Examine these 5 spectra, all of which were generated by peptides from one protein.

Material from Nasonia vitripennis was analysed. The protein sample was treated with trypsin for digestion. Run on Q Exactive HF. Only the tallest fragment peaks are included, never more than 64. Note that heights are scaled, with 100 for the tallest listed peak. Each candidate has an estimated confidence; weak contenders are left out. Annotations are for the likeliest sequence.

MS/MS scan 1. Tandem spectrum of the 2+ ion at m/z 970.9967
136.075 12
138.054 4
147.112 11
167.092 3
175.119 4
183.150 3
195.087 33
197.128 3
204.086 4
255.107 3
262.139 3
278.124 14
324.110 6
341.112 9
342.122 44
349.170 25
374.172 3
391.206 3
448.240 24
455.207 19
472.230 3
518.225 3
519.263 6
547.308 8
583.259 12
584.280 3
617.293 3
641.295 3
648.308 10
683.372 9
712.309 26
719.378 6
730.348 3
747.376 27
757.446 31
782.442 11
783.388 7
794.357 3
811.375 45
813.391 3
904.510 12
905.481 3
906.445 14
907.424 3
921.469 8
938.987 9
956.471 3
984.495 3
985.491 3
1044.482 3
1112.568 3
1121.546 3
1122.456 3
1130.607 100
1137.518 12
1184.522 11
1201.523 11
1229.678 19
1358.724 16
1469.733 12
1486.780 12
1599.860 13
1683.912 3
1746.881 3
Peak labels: 1130.61 = y(10); 811.38 = b(7); 342.12 = b(3); 195.09 = b(2); 757.45 = y(7); 747.38 = b(13)^2+; 712.31 = b(6); 349.17 = y(3); 448.24 = y(4); 455.21 = b(4); 1229.68 = y(11); 1358.72 = y(12); 278.12 = b(3)-CH4SO; 1599.86 = y(14); 583.26 = b(5); 904.51 = y(8); 1469.73 = y(13)-NH3; 1486.78 = y(13); 147.11 = y(1); 648.31 = b(6)-CH4SO; 938.99 = precursor-CH4SO^2+; 683.37 = int(PEFPLV); 547.31 = y(5); 519.26 = b(5)-CH4SO; 324.11 = b(3)-H2O; 518.23 = int(M[Oxidation]IQE); 167.09 = a(2); 1746.88 = y(15); 391.21 = b(4)-CH4SO; 262.14 = y(2); 374.17 = int(PEF); 794.36 = b(7)-NH3; 197.13 = int(VP); 641.30 = b(11)^2+
Leading candidate: GHM[Oxidation]IQEVPEFPLVVSDK, almost certain

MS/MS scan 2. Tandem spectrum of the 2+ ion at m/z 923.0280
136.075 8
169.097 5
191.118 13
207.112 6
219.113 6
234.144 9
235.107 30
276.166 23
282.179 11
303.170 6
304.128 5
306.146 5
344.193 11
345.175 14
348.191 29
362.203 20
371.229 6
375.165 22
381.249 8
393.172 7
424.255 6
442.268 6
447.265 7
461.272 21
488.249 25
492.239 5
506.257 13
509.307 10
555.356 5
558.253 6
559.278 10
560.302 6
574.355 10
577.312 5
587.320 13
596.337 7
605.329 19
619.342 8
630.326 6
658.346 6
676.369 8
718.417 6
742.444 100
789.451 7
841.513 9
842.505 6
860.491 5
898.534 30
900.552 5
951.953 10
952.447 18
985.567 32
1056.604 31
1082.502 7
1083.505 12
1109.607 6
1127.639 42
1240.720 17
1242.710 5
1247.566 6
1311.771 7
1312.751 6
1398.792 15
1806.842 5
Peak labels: 742.44 = y(7); 1127.64 = y(12); 985.57 = y(10); 1056.60 = y(11); 898.53 = y(9); 235.11 = b(2); 348.19 = b(3); 461.27 = y(4); 362.20 = y(3); 605.33 = b(6); 1240.72 = y(13); 1398.79 = y(15); 345.18 = y(3)-NH3; 587.32 = b(6)-H2O; 344.19 = y(3)-H2O; 282.18 = int(PAL); 574.36 = y(5); 509.31 = int(PALVQ); 234.14 = y(2); 841.51 = y(8); 381.25 = int(VPAL); 136.08 = immonium Y; 596.34 = int(PALVQS); 789.45 = b(8); 1311.77 = y(14); 207.11 = a(2); 718.42 = b(7); 371.23 = int(AIVS); 169.10 = int(PA); 860.49 = b(9)
Leading candidate: YAIVSAIAASGVPALVQSK, almost certain

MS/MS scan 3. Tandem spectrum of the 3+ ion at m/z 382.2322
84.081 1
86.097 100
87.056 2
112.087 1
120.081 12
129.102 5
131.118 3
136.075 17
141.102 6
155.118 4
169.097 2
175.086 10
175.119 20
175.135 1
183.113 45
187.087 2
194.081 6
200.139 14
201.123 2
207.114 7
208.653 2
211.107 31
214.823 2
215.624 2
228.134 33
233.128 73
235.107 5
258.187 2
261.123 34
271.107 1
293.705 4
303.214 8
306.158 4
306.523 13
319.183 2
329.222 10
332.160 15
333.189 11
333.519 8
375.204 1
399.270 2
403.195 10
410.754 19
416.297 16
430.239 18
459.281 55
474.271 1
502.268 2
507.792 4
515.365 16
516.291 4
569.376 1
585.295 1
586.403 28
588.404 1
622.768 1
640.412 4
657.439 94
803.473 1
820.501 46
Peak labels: 86.10 = immonium L/I; 657.44 = y(6); 233.13 = int(PY-CO); 459.28 = y(8)^2+; 820.50 = y(7); 261.12 = int(PY); 228.13 = b(2); 211.11 = b(2)-NH3; 586.40 = y(5); 175.12 = y(1); 410.75 = y(7)^2+; 136.08 = immonium Y; 416.30 = y(3); 515.37 = y(4); 332.16 = int(PYA); 200.14 = a(2); 306.52 = y(8)^3+; 403.20 = int(PYAA); 329.22 = y(6)^2+; 303.21 = y(2); 207.11 = int(YA-CO); 235.11 = int(YA); 293.71 = y(5)^2+; 640.41 = y(6)-NH3; 507.79 = y(9)-NH3^2+; 502.27 = int(PYAAV); 87.06 = immonium N; 399.27 = y(3)-NH3; 258.19 = y(4)^2+; 208.65 = y(3)^2+; 569.38 = y(5)-NH3; 803.47 = y(7)-NH3; 112.09 = immonium R-NH3; 84.08 = immonium K-NH3
Leading candidate: LNPYAAVLKR, almost certain

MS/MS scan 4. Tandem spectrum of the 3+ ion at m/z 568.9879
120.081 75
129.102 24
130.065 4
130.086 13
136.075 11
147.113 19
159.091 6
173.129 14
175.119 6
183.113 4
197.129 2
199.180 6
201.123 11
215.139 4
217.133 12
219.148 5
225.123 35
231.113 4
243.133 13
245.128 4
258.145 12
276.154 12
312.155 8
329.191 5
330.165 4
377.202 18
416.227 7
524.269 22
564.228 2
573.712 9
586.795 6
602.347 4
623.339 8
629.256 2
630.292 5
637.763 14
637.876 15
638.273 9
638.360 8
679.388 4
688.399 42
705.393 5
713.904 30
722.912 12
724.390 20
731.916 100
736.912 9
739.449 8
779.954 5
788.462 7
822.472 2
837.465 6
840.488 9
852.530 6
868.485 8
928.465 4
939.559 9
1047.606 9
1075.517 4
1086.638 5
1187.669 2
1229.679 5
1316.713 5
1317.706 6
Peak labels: 731.92 = y(13)^2+; 120.08 = immonium F; 688.40 = y(12)^2+; 225.12 = b(2)-H2O; 129.10 = y(1)-H2O; 524.27 = y(4); 724.39 = y(6); 147.11 = y(1); 377.20 = y(3); 637.88 = y(11)^2+; 173.13 = int(LS-CO); 243.13 = b(2); 130.09 = y(1)-NH3; 722.91 = y(13)-H2O^2+; 258.15 = y(2)-H2O; 276.15 = y(2); 201.12 = int(LS); 1047.61 = y(9); 840.49 = a(8); 312.16 = b(3)-H2O; 868.49 = b(8); 623.34 = y(5); 788.46 = y(14)^2+; 416.23 = int(STAR); 837.47 = y(7); 329.19 = int(TAR); 215.14 = a(2); 330.17 = b(3); 679.39 = y(12)-H2O^2+; 183.11 = int(LS-H2O)
Leading candidate: [Acetyl]-SLSTARPLITVFTEK, almost certain

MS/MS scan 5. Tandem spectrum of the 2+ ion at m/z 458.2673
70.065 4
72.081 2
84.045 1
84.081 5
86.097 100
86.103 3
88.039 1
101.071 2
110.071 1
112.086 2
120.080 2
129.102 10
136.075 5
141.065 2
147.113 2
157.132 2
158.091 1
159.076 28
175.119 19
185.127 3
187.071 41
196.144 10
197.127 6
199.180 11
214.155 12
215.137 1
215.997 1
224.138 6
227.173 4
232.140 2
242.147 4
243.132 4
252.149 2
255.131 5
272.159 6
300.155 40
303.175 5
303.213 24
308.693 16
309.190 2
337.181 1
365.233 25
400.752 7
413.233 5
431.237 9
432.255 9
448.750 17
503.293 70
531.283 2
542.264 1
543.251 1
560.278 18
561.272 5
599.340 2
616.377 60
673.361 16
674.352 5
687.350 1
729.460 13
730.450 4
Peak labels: 86.10 = immonium L/I; 503.29 = y(4); 616.38 = y(5); 187.07 = b(2); 300.16 = b(3); 159.08 = a(2); 365.23 = y(6)^2+; 303.21 = y(2); 175.12 = y(1); 308.69 = y(5)^2+; 729.46 = y(6); 199.18 = int(LL-CO); 432.26 = y(3); 400.75 = y(7)^2+; 272.16 = a(3); 84.08 = immonium K-NH3; 227.17 = int(LL); 185.13 = int(AL); 252.15 = y(4)^2+; 112.09 = immonium R-NH3; 157.13 = int(AL-CO); 158.09 = y(1)-NH3; 84.05 = immonium E-H2O; 88.04 = a(1)
Leading candidate: DALLAEKR, almost certain
Likely also present: QIIEQAGR [z=2] - 232.14 = y(2); 242.15 = b(2); 303.18 = y(3); 431.24 = y(4); 560.28 = y(5); 673.36 = y(6)

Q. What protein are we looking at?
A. Large ribosomal subunit protein uL4 C-terminal domain-containing protein (100114585, A0A7M7G9F4).

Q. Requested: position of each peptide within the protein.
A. SLSTARPLITVFTEK (2-16), YAIVSAIAASGVPALVQSK (124-142), GHMIQEVPEFPLVVSDK (143-159), LNPYAAVLKR (330-339), DALLAEKR (353-360).

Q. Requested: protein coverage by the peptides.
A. 69 of 431 residues covered (16%).